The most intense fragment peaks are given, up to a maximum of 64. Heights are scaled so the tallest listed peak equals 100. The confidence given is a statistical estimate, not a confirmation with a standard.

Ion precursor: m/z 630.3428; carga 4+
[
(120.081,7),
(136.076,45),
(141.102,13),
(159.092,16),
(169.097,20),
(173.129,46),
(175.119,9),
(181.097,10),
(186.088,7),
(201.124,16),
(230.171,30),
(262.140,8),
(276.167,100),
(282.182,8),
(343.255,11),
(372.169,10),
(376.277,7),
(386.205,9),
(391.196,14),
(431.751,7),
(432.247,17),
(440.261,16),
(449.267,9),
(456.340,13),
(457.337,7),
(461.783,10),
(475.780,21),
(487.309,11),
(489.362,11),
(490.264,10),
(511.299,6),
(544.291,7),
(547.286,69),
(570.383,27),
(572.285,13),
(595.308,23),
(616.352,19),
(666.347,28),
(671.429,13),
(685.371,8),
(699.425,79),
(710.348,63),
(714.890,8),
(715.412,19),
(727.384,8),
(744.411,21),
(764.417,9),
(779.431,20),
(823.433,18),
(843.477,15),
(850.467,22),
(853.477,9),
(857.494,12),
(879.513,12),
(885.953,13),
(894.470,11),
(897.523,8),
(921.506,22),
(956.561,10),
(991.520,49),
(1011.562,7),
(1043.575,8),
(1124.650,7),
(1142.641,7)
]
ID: SLGQWLQEEK(+229.16)VPAIYGVDTR
Estimated confidence: confident
Modified residues: a TMT 6/10/11-plex tag on K10
Chemical formula: C111[13C]4H181N28[15N]O34
Mass error: -0.4 ppm
Share of listed intensity explained: 57%
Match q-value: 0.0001
Protein match: Carbamoyl-phosphate synthase [ammonia], mitochondrial (CPS1, P31327)
Taxon: Homo sapiens
Neutral mass: 2517.342 Da
Order taken from the database: S1-L2, G3-Q4, E8-K10
Ions assigned:
[
(120.081,7) (none),
(136.076,45) (imm. Y),
(141.102,13) (internal PA-CO),
(159.092,16) (imm. W),
(169.097,20) (internal PA),
(173.129,46) (a2),
(175.119,9) (y1),
(181.097,10) (none),
(186.088,7) (internal GQ),
(201.124,16) (b2),
(230.171,30) (intact tag),
(262.140,8) (none),
(276.167,100) (y2),
(282.182,8) (internal PAI),
(343.255,11) (none),
(372.169,10) (internal GQW),
(376.277,7) (none),
(386.205,9) (b4),
(391.196,14) (y3),
(431.751,7) (none),
(432.247,17) (none),
(440.261,16) (none),
(449.267,9) (none),
(456.340,13) (none),
(457.337,7) (internal K(+229.16)V),
(461.783,10) (none),
(475.780,21) (none),
(487.309,11) (internal EK(+229.16)),
(489.362,11) (none),
(490.264,10) (y4),
(511.299,6) (none),
(544.291,7) (a5),
(547.286,69) (y5),
(570.383,27) (none),
(572.285,13) (b5),
(595.308,23) (none),
(616.352,19) (internal EEK(+229.16)),
(666.347,28) (none),
(671.429,13) (none),
(685.371,8) (b6),
(699.425,79) (none),
(710.348,63) (y6),
(714.890,8) (b10 2+),
(715.412,19) (none),
(727.384,8) (none),
(744.411,21) (internal QEEK(+229.16)),
(764.417,9) (b11 2+),
(779.431,20) (none),
(823.433,18) (y7),
(843.477,15) (none),
(850.467,22) (none),
(853.477,9) (y13 2+),
(857.494,12) (none),
(879.513,12) (none),
(885.953,13) (none),
(894.470,11) (y8),
(897.523,8) (none),
(921.506,22) (none),
(956.561,10) (none),
(991.520,49) (y9),
(1011.562,7) (none),
(1043.575,8) (none),
(1124.650,7) (none),
(1142.641,7) (none)
]

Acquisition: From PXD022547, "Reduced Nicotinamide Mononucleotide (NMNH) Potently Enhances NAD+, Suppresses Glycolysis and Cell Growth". Sample species: Homo sapiens. Sample details: material: cultured cells. The proteins had been digested by trypsin. Note that the data were acquired on Orbitrap Fusion Lumos with HCD fragmentation.